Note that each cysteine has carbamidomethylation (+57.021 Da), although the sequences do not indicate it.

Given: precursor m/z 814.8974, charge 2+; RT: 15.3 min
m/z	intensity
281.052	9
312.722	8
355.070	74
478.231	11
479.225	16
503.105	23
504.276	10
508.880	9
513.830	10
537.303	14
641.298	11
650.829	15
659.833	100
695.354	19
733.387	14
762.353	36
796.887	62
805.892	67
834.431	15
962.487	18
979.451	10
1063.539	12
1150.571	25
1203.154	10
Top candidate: (-17.03)-QQAPASTQTTQQASAK
Probability correct: 0.99
Elemental formula: C66H109N21O27
Mass error: +0.0 ppm
Cleavages seen: 8 of 15
Measured neutral mass: 1627.780 Da
Stretches of unproven order: Q1-Q2, P4-A5, T10-Q11, Q12-K16
Peaks accounted for:
659.83	y13++
805.89	precursor-H2O++
1150.57	y11+
695.35	y14++
962.49	y9+
479.23	b5+
650.83	y13-H2O++
834.43	y8+
733.39	y7+
1063.54	y10+
504.28	y5+
979.45	b10-H2O+

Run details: Organism: Staphylococcus aureus. Sample details: strain: USA300 JE2; material: cells; medium: tryptic soy agar with 100 mM MgCl2; time: 24 h growth; extract: streptavidin enrichment of probe-labelled proteins. The peptides come from proteins digested with trypsin. Run on LTQ Orbitrap, fragmented with CID.